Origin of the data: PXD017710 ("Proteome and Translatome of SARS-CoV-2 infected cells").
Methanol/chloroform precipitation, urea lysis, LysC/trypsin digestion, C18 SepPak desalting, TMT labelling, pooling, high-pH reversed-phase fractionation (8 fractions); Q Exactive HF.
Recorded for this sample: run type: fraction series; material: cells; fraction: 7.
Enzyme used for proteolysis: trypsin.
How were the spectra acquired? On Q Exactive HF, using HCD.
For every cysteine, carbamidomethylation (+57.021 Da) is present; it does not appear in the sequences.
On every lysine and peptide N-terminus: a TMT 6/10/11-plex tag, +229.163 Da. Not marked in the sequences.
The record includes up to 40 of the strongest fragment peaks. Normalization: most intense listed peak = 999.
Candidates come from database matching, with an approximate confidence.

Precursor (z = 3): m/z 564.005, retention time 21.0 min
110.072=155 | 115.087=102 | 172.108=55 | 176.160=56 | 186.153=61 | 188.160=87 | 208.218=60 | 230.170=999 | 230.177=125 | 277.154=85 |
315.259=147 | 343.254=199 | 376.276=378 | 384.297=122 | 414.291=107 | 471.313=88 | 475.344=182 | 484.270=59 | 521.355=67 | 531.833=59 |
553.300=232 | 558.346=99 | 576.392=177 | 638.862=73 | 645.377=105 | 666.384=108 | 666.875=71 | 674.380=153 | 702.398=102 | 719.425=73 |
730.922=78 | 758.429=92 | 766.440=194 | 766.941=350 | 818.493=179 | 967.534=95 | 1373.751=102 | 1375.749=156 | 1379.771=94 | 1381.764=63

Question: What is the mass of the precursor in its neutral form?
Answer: In daltons, 1688.993, from (m/z − 1.00728) × 3.

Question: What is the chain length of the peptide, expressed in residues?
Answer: 13 residues.

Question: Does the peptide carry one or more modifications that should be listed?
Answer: Yes. Present: methylation on R7.

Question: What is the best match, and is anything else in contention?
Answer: LAGSSGR[Methyl]GGQTVK
How sure: 0.90

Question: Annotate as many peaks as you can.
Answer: 230.170 -> cleaved tag, 315.259 -> a(1), 343.254 -> b(1), 376.276 -> y(1), 414.291 -> b(2), 471.313 -> b(3), 475.344 -> y(2), 558.346 -> b(4), 576.392 -> y(3), 638.862 -> y(11)++, 645.377 -> b(5), 674.380 -> y(12)++, 702.398 -> b(6), 818.493 -> y(6)

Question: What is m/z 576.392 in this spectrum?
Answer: Ion: y(3). m/z: 576.392. Corresponds to the last 3 residues (TVK), charge 1+.

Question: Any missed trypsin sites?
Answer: Zero missed sites.